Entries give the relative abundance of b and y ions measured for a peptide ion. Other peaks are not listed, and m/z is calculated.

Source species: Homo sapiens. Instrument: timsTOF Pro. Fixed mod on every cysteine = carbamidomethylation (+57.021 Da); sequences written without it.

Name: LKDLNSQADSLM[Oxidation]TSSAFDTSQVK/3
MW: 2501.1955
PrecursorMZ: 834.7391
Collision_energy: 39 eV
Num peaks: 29
357.213 41 b3
374.240 32 y3
412.711 96 y7²⁺
448.230 86 y8²⁺
461.272 64 y4
470.297 36 b4
562.320 58 y5
584.340 100 b5
585.786 67 y11²⁺
593.309 31 b11²⁺
659.303 70 y12²⁺
666.827 95 b12²⁺
677.346 90 y6
760.867 83 b14²⁺
799.431 91 b7
824.415 95 y7
839.901 51 b16²⁺
870.468 26 b8
895.452 76 y8
982.484 62 y9
985.495 94 b9
1069.516 36 y10
1072.527 56 b10
1073.502 12 y20²⁺
1129.018 27 b21²⁺
1170.564 59 y11
1185.611 71 b11
1317.599 56 y12
1332.646 55 b12

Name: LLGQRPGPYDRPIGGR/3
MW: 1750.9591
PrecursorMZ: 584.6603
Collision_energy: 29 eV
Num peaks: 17
289.162 41 y3
328.204 99 y6²⁺
402.246 18 y4
499.299 80 y5
515.775 36 y9²⁺
549.291 34 b10²⁺
568.357 36 b5
592.812 91 y11²⁺
627.341 100 b11²⁺
655.400 22 y6
670.863 39 y12²⁺
722.431 23 b7
763.403 25 y14²⁺
789.431 40 b15²⁺
819.945 28 y15²⁺
933.490 16 y8
1097.574 21 b10

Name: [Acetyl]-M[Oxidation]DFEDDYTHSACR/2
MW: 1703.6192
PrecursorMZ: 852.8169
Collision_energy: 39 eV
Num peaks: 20
305.080 43 b2
335.150 26 y2
406.187 64 y3
452.149 23 b3
493.219 100 y4
581.191 25 b4
630.278 79 y5
731.325 54 y6
811.245 16 b6
894.389 56 y7
974.308 13 b7
1009.416 25 y8
1075.356 8 b8
1124.443 22 y9
1212.415 3 b9
1253.485 17 y10
1299.447 7 b10
1370.484 11 b11
1400.554 4 y11
1515.580 8 y12

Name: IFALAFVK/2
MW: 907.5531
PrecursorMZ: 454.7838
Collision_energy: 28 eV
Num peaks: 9
246.181 66 y2
261.160 50 b2
332.197 43 b3
393.250 43 y3
445.281 34 b4
464.287 45 y4
577.371 41 y5
648.408 100 y6
795.476 27 y7

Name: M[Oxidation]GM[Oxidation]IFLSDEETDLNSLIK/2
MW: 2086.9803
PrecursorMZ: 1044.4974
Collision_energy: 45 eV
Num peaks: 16
260.197 69 y2
352.100 56 b3
373.281 71 y3
460.313 47 y4
465.184 100 b4
574.356 79 y5
612.252 88 b5
725.336 93 b6
802.467 100 y7
812.368 94 b7
903.515 36 y8
1032.557 57 y9
1161.600 17 y10
1363.659 15 y12
1476.743 18 y13
1623.811 29 y14